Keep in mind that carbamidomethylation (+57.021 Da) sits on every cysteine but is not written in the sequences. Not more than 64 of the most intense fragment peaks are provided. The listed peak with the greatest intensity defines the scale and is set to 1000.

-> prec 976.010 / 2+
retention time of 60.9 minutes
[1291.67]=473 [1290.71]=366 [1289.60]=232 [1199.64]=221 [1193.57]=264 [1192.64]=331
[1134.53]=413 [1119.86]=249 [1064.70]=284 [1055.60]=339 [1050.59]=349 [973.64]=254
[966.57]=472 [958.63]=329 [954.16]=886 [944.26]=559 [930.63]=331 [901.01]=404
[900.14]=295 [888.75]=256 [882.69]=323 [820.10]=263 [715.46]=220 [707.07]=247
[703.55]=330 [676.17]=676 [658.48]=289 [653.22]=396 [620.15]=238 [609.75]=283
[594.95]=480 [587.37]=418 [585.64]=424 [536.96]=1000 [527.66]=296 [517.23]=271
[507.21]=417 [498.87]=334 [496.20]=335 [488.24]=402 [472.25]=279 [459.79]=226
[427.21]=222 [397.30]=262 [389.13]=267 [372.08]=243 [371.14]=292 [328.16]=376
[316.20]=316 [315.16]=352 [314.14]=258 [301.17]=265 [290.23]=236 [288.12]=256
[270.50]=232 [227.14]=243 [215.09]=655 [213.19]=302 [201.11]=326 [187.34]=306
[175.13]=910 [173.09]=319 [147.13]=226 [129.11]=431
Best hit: TLLSGEYDEREAVVTIR
Confidence: very strong
Formula: C84H139N23O30 | Matched intensity: 24% | Cleavages seen: 10 of 16 | From protein: Peptide chain release factor 2 (prfB, A0QU58) | Protein positions: 115-131 | Species: Mycolicibacterium smegmatis | Observed mass: 1950.005 Da | Residues the ladder does not order: T1-L2, S4-G5, E6-D8, E9-E11
Labelled peaks:
  175.13 y1
  215.09 b2
  288.12 y2
  328.16 b3
  371.14 y3-H2O
  389.13 y3
  397.30 b4-H2O
  472.25 b5
  488.24 y4
  536.96 y9^2
  587.37 y5
  658.48 y6

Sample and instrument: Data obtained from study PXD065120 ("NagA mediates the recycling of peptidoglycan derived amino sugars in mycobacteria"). Source species: Mycolicibacterium smegmatis. The sample: material: whole cells; medium: Middlebrook 7H9; time: mid-exponential phase (OD600 0.8); genotype: nagA deletion mutant. Proteolysis: trypsin. MS instrument: Orbitrap Fusion. Expect fragment mass errors of up to 0.5 m/z.